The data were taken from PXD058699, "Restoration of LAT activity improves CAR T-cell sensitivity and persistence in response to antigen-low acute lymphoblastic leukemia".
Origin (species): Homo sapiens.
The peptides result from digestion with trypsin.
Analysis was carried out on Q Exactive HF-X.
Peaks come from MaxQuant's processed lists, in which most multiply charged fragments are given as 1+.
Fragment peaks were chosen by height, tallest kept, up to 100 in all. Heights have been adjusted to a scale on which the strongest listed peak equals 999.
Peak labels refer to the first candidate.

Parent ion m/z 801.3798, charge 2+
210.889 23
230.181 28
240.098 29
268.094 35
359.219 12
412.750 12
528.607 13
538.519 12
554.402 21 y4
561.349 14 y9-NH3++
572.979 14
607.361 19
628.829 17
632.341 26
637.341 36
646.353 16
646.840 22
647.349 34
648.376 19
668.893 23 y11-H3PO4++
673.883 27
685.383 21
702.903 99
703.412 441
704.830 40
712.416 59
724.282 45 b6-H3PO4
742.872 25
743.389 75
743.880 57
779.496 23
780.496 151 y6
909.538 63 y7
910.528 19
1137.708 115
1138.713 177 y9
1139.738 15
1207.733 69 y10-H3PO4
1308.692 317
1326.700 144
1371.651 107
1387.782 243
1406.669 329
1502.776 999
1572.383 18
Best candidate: S(ph)ES(ph)PK(+4)EPEQLR(+6)K(+4)
Confidence: probable
Alternatives: -
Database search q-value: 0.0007; Measured neutral mass: 1600.745 Da